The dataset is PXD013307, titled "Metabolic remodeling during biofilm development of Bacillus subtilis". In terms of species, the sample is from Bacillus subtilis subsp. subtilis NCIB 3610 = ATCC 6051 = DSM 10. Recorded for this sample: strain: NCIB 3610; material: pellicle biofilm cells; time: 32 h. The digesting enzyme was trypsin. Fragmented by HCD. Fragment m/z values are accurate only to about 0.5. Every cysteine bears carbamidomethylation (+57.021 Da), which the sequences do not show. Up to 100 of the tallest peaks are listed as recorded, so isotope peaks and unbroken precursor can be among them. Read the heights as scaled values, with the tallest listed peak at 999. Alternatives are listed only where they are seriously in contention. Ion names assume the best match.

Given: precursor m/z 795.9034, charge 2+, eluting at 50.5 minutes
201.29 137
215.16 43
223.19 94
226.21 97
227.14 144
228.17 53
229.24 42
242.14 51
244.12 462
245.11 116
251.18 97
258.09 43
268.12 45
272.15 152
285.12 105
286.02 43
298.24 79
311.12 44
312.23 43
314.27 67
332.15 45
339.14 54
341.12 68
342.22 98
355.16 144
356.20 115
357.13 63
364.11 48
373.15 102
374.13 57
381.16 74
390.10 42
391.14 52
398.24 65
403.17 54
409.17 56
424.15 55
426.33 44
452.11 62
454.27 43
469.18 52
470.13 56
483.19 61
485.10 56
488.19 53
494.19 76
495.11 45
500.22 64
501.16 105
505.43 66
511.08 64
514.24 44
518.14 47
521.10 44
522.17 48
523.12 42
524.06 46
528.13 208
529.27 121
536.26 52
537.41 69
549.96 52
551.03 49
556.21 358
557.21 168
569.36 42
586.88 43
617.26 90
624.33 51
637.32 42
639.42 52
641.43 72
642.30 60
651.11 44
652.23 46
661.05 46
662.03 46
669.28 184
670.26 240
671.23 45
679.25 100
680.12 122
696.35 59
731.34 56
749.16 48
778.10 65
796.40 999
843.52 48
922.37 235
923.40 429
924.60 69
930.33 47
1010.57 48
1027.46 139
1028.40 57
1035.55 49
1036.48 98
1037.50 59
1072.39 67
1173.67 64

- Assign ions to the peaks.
  * 373.15 = y3 +EPK
* 922.37 = y8
* 1035.55 = y9 +I
* 586.88 = y10^2 +H
* 272.15 = b3 +AEA
* 556.21 = b5 +FH
* 669.28 = b6 +I
* 227.14 = y2-17
* 355.16 = y3-18
* 391.14 = a4
* 244.12 = y2 or a3
* 557.21 = b5 isotope

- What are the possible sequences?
  AEAFHIPSFAFEPK
P(correct): 0.99

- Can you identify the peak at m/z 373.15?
  The signal at m/z 373.15 corresponds to y3, namely the last 3 residues (EPK), charge 1+.

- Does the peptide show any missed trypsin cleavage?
  Missed sites: 0.

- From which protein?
  Phosphoribosylglycinamide formyltransferase (purN, P12040), residues 47 to 60.